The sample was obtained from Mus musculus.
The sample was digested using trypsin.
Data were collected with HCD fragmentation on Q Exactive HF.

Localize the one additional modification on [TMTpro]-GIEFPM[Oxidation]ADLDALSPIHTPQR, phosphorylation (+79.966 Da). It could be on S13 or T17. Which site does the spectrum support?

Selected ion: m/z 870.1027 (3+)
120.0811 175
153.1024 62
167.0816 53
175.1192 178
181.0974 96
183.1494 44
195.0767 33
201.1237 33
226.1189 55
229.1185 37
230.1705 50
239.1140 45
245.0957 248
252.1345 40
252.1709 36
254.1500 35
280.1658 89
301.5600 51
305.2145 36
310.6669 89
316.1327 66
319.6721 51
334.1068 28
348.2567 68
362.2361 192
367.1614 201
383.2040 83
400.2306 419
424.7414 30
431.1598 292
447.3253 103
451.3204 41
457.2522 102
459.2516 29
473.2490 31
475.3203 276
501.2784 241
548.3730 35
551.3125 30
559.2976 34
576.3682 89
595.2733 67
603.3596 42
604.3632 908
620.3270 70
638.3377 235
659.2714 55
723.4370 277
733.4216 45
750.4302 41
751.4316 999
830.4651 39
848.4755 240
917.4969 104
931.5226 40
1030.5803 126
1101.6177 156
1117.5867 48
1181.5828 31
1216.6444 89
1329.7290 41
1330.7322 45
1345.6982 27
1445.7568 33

S13, not T17, is consistent with y_5^2 at 319.6721, y_4 at 501.2784 and y_5 at 638.3377. [TMTpro]-GIEFPM[Oxidation]ADLDALS[Phospho]PIHTPQR, modified at S13.

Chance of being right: 0.95
What each peak is:
120.08	imm. F
175.12	y_1
201.12	int. DL-CO
226.12	int. PQ
229.12	int. DL
239.11	int. HT
245.10	int. PM[Oxidation]
305.21	tag ion
310.67	y_5-H2O^2
316.13	int. PM[Oxidation]A
319.67	y_5^2
334.11	int. M[Oxidation]AD
362.24	b_1
383.20	y_3-NH3
400.23	y_3
424.74	y_7^2
431.16	int. PM[Oxidation]AD
447.33	a_2
459.25	y_8-H3PO4^2
475.32	b_2
501.28	y_4
551.31	y_10-H3PO4^2
576.37	a_3
604.36	b_3
620.33	y_5-H2O
638.34	y_5
659.27	int. PM[Oxidation]ADLD
723.44	a_4
733.42	b_4-H2O
751.43	b_4
917.50	y_8-H3PO4
931.52	b_6-CH4SO
1030.58	y_9-H3PO4
1101.62	y_10-H3PO4
1117.59	b_8-CH4SO
1181.58	b_8
1216.64	y_11-H3PO4
1329.73	y_12-H3PO4
1330.73	y_12-H3PO4+i
1345.70	b_10-CH4SO